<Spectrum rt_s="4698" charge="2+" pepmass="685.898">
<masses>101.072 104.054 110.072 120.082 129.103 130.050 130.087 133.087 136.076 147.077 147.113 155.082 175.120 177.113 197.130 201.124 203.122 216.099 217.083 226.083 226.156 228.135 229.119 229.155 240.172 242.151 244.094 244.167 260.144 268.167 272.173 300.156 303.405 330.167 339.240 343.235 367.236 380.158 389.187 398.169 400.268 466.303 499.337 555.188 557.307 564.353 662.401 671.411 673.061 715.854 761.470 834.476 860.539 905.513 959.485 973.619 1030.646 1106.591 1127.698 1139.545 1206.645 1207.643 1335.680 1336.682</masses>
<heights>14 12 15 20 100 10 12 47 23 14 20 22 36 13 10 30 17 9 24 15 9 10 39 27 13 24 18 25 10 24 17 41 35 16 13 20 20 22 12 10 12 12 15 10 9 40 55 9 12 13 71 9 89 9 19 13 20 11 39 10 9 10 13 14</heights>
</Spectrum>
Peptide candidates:
* ENPGIVVYVKPR (99%)
Theoretical neutral mass: 1369.7718 Da
Cleavages seen: 10 of 11
Protein: Large ribosomal subunit protein mL43 (mRpL43, Q9W1L1)
Observed mass: 1369.781 Da
Order taken from the database: E1-N2
What each peak is:
y1 175.12
y2 272.17
y3 400.27
y4 499.34
y5 662.40
y6 761.47
y7 860.54
y8 973.62
y9 1030.65
y10 1127.70
y10 2+ 564.35
b2 244.09
b4 398.17
b2-H2O 226.08
b4-H2O 380.16
a2 216.10
internal PGI 268.17
internal PGIV 367.24
internal PGIVV 466.30
imm Y 136.08

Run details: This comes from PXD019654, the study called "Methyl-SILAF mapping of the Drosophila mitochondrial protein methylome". Taxon: Drosophila melanogaster. Proteins were digested with trypsin. Ions fragmented via HCD.